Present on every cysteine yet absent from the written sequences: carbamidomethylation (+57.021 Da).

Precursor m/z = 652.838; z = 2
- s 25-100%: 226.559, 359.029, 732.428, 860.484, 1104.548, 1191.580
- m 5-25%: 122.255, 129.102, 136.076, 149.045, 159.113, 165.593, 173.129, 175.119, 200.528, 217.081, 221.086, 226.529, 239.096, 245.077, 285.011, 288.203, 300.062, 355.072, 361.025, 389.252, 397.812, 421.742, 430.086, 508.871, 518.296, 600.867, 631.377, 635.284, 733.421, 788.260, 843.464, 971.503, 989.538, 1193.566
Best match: ISDEQTLETIR
Chance of being right: 99%
Elemental formula: C54H93N15O22 | Backbone bonds with an ion: 10 of 10 | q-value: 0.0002 | Order not shown by the fragments: none
Assigned peaks: y1 (175.119), y2 (288.203), y3 (389.252), y4 (518.296), y5 (631.377), y6 (732.428), y7 (860.484), y8 (989.538), y9 (1104.548), y10 (1191.580), y7-17 (843.464), y7-18^2 (421.742), y8-18 (971.503), a2 (173.129), int(DE-28) (217.081), int(DE) (245.077)

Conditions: The sample comes from Fomitopsis pinicola. The proteins underwent trypsin digestion. Spectrometer: Orbitrap Exploris 480.